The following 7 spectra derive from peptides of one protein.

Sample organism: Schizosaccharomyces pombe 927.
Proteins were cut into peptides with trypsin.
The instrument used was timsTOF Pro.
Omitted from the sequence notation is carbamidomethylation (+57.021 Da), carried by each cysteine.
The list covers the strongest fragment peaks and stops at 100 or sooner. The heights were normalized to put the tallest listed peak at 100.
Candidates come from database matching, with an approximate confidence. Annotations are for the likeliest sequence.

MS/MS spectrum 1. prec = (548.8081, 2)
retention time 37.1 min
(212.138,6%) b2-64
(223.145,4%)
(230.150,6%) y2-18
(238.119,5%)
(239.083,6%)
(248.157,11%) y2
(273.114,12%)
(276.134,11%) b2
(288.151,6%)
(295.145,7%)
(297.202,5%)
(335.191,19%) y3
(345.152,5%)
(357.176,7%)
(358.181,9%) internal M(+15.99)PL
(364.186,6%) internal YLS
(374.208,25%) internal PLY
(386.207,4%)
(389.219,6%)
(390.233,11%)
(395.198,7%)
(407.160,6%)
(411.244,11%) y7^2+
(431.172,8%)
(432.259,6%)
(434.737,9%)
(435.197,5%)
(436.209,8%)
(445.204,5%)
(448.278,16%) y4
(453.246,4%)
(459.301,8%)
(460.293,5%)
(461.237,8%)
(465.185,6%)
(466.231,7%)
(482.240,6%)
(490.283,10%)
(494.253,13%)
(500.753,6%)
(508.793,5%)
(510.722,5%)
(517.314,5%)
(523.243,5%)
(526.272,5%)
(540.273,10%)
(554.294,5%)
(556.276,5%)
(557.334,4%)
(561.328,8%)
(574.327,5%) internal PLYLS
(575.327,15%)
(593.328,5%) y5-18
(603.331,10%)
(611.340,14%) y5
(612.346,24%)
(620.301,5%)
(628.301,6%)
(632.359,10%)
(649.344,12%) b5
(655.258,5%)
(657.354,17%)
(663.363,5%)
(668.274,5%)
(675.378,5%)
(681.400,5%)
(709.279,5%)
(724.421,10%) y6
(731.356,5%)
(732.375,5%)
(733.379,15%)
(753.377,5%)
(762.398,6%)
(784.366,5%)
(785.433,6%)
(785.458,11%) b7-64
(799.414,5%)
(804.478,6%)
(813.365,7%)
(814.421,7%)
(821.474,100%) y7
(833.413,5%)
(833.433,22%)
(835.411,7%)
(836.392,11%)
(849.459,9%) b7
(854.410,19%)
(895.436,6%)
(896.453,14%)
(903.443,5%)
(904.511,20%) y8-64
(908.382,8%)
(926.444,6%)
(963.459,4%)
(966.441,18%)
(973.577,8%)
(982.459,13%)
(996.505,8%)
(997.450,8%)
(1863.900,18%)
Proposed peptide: KM(+15.99)PLYLSTK (prob. 99%)

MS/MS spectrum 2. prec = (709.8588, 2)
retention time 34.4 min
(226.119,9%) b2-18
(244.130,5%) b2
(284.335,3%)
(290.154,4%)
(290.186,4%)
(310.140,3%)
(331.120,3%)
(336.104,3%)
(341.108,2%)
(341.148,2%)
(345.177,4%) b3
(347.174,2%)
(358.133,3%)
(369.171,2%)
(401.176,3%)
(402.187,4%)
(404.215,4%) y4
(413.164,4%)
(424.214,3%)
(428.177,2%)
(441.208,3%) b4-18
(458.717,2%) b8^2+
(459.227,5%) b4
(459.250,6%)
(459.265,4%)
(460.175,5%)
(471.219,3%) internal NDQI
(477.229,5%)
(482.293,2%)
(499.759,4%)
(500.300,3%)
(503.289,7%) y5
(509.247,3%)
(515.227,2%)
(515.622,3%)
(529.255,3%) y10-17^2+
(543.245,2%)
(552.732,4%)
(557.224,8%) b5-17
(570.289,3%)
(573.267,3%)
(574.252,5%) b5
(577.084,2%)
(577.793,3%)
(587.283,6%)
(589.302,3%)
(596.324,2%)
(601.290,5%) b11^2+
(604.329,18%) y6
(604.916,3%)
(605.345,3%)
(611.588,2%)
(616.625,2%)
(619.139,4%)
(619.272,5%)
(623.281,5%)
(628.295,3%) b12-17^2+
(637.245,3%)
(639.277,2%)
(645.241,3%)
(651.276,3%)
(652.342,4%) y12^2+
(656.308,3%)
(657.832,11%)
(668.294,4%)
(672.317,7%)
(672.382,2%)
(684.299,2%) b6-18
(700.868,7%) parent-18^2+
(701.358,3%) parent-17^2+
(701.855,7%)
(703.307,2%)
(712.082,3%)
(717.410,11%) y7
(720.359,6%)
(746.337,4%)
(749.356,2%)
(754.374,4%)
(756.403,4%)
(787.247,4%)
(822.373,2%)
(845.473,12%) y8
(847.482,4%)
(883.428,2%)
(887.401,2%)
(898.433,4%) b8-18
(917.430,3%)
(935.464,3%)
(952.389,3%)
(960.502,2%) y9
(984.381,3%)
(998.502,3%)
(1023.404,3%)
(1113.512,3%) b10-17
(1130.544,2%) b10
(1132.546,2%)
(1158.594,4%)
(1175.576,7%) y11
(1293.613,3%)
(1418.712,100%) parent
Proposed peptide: DKTNDQITVDAAK (prob. 99%)

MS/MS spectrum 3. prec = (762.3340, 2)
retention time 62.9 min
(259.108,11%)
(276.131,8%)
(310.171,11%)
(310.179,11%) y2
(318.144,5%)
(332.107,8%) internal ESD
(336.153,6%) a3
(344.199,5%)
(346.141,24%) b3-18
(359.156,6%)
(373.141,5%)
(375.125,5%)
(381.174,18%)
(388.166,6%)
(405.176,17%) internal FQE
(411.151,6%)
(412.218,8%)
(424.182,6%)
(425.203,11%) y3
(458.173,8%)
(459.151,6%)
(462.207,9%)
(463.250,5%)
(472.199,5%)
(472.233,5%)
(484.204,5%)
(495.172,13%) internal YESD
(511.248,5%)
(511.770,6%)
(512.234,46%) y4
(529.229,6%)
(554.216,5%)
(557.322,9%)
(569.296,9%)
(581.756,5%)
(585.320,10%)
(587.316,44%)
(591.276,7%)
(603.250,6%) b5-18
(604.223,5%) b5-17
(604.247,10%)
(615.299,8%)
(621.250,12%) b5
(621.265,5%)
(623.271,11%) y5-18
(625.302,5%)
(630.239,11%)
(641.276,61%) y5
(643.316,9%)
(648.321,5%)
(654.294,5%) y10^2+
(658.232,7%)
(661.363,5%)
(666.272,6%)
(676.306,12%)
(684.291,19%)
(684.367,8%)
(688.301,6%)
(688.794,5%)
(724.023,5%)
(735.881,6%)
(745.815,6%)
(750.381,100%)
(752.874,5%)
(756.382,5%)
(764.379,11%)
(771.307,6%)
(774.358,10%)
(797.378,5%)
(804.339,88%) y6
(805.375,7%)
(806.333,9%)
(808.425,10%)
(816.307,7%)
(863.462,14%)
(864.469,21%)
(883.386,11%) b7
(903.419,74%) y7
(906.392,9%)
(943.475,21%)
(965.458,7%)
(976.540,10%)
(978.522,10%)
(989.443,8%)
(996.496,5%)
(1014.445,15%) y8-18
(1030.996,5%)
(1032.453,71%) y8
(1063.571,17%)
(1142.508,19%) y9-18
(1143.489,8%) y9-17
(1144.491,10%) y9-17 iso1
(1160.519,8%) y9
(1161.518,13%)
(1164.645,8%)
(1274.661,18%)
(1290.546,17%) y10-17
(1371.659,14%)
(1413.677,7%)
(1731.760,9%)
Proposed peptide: DTFQEVYESDYK (prob. 99%)

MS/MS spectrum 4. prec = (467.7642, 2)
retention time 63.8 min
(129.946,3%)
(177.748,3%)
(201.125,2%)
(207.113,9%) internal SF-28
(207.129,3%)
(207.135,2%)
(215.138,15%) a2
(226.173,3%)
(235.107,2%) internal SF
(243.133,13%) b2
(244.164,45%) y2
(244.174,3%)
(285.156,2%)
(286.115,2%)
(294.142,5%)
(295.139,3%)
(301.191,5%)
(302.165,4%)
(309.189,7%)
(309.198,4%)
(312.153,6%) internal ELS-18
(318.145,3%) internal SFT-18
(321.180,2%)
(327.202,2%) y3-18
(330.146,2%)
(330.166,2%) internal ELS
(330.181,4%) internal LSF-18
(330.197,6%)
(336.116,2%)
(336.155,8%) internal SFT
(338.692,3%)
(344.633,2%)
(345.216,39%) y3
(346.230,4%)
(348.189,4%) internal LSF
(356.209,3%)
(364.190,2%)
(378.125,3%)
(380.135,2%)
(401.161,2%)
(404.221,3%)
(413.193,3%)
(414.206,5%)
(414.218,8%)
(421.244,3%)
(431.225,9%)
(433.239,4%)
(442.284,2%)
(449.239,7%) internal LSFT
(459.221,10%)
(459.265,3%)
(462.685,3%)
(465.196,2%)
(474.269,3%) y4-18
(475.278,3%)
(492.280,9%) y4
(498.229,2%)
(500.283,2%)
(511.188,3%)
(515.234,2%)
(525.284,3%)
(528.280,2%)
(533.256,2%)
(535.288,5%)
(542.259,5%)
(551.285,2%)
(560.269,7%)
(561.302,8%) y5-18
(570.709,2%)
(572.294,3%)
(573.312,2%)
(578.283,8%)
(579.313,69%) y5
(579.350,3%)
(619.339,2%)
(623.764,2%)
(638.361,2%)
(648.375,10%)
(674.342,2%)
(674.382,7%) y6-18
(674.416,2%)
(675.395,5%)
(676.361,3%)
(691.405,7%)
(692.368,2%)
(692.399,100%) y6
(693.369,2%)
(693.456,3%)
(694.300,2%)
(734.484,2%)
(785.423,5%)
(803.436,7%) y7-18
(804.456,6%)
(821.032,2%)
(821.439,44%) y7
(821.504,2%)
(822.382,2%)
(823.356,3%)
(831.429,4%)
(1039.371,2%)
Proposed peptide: LELSFTPK (prob. 99%)

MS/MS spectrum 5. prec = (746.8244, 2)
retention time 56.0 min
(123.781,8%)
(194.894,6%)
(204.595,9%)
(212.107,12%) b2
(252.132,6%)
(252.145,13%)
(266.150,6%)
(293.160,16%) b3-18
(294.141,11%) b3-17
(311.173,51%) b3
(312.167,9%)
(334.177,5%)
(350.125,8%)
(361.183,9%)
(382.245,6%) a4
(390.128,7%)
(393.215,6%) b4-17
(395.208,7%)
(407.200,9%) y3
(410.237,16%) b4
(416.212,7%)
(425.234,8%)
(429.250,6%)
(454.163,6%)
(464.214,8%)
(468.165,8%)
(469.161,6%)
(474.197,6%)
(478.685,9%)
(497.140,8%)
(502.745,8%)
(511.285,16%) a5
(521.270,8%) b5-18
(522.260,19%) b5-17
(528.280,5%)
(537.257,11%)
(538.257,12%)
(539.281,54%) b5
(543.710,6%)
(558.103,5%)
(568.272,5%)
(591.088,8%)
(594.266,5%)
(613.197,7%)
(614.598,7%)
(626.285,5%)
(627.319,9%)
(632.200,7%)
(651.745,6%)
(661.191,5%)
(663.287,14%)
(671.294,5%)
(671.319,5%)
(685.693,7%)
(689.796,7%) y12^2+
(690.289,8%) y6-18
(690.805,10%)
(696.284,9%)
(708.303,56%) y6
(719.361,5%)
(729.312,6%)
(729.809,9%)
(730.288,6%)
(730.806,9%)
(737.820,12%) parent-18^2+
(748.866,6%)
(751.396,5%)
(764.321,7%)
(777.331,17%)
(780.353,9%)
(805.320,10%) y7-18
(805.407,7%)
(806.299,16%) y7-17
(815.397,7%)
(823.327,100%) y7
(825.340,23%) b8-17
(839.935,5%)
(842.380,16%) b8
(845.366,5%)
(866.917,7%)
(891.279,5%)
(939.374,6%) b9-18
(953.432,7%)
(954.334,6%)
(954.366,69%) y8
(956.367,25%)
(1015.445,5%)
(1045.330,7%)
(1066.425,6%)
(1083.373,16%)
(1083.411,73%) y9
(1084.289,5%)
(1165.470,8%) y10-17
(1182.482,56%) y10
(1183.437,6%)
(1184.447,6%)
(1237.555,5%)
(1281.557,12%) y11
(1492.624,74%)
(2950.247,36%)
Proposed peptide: NPVVEMDGDEMTR (prob. 99%)

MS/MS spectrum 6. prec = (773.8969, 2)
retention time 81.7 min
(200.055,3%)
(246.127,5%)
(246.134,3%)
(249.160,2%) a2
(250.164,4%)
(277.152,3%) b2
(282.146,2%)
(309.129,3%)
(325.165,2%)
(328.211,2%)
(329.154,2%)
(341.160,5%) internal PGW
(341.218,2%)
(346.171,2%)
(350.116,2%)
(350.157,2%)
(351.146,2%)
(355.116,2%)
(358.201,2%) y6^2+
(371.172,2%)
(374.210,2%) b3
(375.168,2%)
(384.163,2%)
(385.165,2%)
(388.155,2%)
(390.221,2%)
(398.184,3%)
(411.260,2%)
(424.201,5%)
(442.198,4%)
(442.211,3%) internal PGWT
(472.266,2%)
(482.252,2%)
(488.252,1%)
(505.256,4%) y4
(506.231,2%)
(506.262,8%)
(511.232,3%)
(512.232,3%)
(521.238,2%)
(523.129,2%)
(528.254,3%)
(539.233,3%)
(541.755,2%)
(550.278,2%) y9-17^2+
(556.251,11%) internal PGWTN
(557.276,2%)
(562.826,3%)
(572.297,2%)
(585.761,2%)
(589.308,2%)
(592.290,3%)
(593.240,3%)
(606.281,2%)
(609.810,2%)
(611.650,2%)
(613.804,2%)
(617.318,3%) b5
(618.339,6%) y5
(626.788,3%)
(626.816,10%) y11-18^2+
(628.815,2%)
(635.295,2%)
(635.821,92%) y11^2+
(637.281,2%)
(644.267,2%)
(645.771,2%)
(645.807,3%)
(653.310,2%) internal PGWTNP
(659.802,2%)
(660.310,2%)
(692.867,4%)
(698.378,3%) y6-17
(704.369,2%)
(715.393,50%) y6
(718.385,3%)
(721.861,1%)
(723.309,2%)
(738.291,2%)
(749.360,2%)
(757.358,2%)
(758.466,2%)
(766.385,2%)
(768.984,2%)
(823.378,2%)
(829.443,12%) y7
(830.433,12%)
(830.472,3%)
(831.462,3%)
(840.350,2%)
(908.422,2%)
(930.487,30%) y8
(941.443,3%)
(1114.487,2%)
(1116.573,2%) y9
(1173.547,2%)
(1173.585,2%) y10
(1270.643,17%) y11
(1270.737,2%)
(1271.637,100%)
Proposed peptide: YIPGWTNPICIGR (prob. 99%)

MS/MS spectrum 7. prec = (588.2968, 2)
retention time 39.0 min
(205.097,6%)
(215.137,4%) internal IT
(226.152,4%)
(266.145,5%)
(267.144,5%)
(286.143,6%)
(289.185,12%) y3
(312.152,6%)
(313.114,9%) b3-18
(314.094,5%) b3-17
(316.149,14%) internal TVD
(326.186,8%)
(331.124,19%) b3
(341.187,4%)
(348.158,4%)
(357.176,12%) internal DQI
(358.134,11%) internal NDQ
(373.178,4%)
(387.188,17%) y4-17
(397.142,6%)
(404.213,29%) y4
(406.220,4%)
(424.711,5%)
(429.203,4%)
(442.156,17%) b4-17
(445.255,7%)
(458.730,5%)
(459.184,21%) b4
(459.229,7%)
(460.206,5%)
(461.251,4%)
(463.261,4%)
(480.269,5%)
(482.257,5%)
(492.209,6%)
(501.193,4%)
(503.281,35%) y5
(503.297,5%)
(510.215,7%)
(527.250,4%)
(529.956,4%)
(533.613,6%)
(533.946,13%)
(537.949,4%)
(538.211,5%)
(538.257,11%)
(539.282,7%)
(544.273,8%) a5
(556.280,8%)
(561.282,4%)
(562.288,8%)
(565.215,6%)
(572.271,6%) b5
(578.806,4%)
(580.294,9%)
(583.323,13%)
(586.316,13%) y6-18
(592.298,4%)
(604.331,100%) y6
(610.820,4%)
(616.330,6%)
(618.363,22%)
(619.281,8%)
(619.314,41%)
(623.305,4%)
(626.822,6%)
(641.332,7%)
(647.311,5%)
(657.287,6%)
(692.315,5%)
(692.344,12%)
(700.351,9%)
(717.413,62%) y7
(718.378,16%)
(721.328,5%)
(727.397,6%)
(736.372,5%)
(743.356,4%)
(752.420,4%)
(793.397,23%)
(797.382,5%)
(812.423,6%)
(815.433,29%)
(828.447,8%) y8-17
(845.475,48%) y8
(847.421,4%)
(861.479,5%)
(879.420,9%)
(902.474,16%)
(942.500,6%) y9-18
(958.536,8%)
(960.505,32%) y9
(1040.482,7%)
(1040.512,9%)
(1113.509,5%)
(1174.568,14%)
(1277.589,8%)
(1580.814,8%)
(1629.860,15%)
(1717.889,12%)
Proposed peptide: TNDQITVDAAK (prob. 99%)

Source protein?
Probable isocitrate dehydrogenase [NADP], mitochondrial (idp1, O14254).

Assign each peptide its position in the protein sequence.
NPVVEMDGDEMTR (39-51), DKTNDQITVDAAK (81-93), TNDQITVDAAK (83-93), YIPGWTNPICIGR (151-163), LELSFTPK (183-190), KMPLYLSTK (235-243), DTFQEVYESDYK (256-267).

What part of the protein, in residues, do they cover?
They cover 68 of 439 residues (15%).